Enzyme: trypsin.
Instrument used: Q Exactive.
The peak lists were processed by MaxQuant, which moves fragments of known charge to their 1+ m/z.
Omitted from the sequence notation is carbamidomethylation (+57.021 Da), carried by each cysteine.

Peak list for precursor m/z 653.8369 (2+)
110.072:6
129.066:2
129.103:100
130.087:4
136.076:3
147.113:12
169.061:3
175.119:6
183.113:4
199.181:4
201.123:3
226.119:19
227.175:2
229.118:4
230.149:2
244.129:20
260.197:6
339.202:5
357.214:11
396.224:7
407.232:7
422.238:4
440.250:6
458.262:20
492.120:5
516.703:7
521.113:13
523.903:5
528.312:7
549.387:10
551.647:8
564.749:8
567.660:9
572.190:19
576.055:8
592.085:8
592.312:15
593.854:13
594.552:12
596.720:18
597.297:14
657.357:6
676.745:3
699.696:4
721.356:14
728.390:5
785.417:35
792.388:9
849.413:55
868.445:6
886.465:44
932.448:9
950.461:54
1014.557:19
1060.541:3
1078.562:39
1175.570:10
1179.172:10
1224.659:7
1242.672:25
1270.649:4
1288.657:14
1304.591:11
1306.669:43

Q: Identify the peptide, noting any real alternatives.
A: LDKTGAEGQM(+15.99)LK
Assignment confidence: 99%

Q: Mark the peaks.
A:
mz,ion
129.103,y1-18
130.087,y1-17
147.113,y1
201.123,a2
229.118,b2
260.197,y2
339.202,b3-18
357.214,b3
407.232,y3
440.250,b4-18
458.262,b4
528.312,y5-64
592.312,y5
597.297,y11^2
657.357,y6-64
721.356,y6
728.390,y7-64
785.417,y8-64
792.388,y7
849.413,y8
886.465,y9-64
932.448,y9-18
950.461,y9
1014.557,y10-64
1060.541,y10-18
1078.562,y10
1175.570,y11-18
1306.669,parent

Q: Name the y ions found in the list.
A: y1, y2, y3, y5, y6, y7, y8, y9, y10 and y11.

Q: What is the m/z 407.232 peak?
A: m/z 407.232 is due to y3, that is, the last 3 residues (MLK), charge 1+.

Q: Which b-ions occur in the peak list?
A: b2, b3 and b4.

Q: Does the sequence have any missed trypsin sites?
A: Total missed: 1 (after K3).